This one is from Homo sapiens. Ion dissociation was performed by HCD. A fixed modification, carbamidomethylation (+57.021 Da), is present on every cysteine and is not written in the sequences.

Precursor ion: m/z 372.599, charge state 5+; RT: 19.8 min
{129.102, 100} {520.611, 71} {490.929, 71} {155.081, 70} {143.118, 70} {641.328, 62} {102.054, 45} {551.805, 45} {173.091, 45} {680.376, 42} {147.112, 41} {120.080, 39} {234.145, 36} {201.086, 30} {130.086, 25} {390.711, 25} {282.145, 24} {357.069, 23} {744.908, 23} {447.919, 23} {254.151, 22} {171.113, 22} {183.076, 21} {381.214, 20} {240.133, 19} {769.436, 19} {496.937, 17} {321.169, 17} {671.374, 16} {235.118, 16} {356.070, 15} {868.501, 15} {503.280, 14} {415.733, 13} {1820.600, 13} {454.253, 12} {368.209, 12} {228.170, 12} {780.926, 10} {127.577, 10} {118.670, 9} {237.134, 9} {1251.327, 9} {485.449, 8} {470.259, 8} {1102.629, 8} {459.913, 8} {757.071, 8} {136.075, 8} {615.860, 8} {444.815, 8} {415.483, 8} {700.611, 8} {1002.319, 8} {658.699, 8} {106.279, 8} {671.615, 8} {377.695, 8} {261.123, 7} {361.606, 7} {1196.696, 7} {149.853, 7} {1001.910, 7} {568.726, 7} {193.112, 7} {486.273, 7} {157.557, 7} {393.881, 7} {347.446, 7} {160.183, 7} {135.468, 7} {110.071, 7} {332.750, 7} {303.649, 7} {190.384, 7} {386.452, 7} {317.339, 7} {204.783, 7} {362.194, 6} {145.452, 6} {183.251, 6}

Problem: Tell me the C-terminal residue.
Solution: Lysine [K].

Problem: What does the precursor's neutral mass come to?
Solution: It comes to 1857.959 Da, via (m/z − 1.00728) × 5.

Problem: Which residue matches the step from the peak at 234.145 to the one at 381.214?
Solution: The observed gap, 147.069, agrees with the residue mass of phenylalanine (F), 147.068.

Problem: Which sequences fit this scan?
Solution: EAVAEEKPHVKPYFSK (confidence 99%)

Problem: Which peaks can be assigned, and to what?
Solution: 102.054 a1 | 110.071 imm H | 120.080 imm F | 129.102 y1-H2O | 130.086 y1-NH3 | 136.075 imm Y | 143.118 internal AV-CO | 147.112 y1 | 171.113 internal AV | 173.091 a2 | 183.076 b2-H2O | 201.086 b2 | 228.170 internal VK | 234.145 y2 | 235.118 internal PH | 237.134 internal HV | 261.123 internal PY | 282.145 b3-H2O | 321.169 y5++ | 368.209 y9+++ | 381.214 y3 | 496.937 y12+++ | 503.280 y8++ | 520.611 y13+++ | 551.805 y9++ | 615.860 y10++ | 641.328 y5 | 671.374 y11-H2O++ | 680.376 y11++ | 744.908 y12++ | 769.436 y6 | 868.501 y7